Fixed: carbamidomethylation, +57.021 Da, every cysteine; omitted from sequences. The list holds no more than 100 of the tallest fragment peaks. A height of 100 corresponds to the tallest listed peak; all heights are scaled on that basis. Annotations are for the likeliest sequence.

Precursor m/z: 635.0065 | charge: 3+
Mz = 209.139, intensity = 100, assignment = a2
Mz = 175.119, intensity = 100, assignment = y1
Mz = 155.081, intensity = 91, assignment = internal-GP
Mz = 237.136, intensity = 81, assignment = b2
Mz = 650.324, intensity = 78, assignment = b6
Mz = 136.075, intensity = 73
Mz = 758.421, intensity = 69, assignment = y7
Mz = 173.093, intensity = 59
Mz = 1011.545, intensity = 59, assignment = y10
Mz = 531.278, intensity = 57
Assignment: HVVDAQLEGPVNLTGPTR
Probability correct: 0.90
Modified residues: none | Calculated mass: 1901.9959 Da | Precursor mass error: +0.9 ppm | Intensity explained: 75% | Bonds covered: 5 of 17 | Neutral mass: 1901.998 Da

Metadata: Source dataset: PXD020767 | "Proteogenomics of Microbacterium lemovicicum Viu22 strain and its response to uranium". The sample derives from Microbacterium sp. LEw-1055. The sample: strain: Viu22. Protease for the digest: trypsin. The instrument used was Q Exactive HF.